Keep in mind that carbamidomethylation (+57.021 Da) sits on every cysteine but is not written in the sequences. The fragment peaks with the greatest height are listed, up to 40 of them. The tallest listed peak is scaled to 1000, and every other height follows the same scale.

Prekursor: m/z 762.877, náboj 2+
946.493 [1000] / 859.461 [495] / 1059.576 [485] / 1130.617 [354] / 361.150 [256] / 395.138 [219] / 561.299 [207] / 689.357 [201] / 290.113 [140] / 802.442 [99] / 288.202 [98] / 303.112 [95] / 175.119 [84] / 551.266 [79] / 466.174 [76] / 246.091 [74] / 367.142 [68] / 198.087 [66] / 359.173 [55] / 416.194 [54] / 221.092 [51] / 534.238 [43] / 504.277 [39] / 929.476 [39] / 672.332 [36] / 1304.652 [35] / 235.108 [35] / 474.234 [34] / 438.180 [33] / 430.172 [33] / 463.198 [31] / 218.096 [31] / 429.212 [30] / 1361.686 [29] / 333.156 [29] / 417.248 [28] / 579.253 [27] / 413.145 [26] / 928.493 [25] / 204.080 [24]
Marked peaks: 288.20 [y2], 175.12 [y1], 221.09 [b2], 504.28 [y4], 672.33 [y13-H2O^2+], 1304.65 [y12], 1361.69 [y13], 417.25 [y3]
Matches:
1) YGCALSGLQASEIR: 0.90
Chemical formula: C64H105N19O22S
Bond coverage: 6 of 13
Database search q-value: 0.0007
From protein: CoB--CoM heterodisulfide reductase iron-sulfur subunit A family protein (ENJ61_02095, A0A7C5Q1K0)
Position in protein: 182-195
Taxon: Aquifex aeolicus
Neutral mass: 1523.739 Da

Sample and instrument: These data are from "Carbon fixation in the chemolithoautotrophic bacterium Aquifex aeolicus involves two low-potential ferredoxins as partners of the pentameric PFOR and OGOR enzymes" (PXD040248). Origin (species): Aquifex aeolicus. The sample: strain: VF5; material: cells; medium: SME mineral medium with H2/CO2 and thiosulfate; time: late exponential phase; extract: soluble fraction. Proteolytic enzyme: trypsin. MS2 spectra: HCD, acquired on Q Exactive.